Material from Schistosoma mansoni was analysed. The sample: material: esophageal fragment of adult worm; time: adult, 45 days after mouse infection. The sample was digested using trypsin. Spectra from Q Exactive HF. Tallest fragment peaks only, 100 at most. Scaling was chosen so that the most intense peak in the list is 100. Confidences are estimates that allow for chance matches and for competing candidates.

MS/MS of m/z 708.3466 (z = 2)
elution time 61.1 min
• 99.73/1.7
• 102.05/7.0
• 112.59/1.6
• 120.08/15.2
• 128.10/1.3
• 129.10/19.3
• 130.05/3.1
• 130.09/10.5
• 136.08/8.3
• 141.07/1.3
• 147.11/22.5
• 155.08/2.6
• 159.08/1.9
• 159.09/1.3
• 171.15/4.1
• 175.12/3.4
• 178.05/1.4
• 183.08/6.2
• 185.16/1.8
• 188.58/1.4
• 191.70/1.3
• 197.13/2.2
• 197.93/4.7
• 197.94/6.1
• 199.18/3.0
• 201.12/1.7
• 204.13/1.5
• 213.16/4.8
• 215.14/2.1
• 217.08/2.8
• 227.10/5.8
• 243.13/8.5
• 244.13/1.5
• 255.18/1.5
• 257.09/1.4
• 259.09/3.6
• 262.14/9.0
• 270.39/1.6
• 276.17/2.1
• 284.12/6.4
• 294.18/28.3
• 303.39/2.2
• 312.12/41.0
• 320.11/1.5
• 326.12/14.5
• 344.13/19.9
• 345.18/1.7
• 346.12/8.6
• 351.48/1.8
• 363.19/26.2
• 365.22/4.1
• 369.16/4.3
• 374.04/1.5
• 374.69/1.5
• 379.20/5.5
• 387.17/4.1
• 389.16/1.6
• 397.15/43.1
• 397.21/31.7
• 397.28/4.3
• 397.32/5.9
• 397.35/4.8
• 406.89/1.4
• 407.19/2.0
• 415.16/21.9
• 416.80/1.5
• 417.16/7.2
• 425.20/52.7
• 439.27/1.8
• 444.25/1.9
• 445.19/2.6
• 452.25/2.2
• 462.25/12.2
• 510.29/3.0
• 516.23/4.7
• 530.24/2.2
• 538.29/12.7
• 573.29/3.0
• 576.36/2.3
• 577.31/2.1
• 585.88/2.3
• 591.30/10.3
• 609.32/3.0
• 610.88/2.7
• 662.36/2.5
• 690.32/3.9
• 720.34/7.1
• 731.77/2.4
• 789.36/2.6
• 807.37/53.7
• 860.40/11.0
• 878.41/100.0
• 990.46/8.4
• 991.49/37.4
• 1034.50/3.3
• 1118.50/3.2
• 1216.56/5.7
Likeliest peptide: (-17.03)-QAELLASEEVTDK (high)
Modifications: cyclisation to pyroglutamate on the N-terminus; Molecular formula: C60H98N14O25; Intensity explained: 64%; Bonds covered: 11 of 12; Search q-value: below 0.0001; Observed mass: 1414.679 Da
Fragment assignments: 147.11 -> y(1), 262.14 -> y(2), 363.19 -> y(3), 462.25 -> y(4), 591.30 -> y(5), 720.34 -> y(6), 807.37 -> y(7), 878.41 -> y(8), 991.49 -> y(9), 183.08 -> b(2), 312.12 -> b(3), 425.20 -> b(4), 538.29 -> b(5), 609.32 -> b(6), 129.10 -> y(1)-H2O, 130.09 -> y(1)-NH3, 244.13 -> y(2)-H2O, 345.18 -> y(3)-H2O, 444.25 -> y(4)-H2O, 573.29 -> y(5)-H2O, 789.36 -> y(7)-H2O, 860.40 -> y(8)-H2O, 407.19 -> b(4)-H2O, 155.08 -> a(2), 284.12 -> a(3), 397.21 -> a(4), 510.29 -> a(5), 141.07 -> internal AS-H2O, 159.08 -> internal AS, 201.12 -> internal VT, 215.14 -> internal EL-CO, 217.08 -> internal SE, 243.13 -> internal EL, 259.09 -> internal EE, 346.12 -> internal SEE, 417.16 -> internal ASEE, 445.19 -> internal SEEV, 102.05 -> immonium E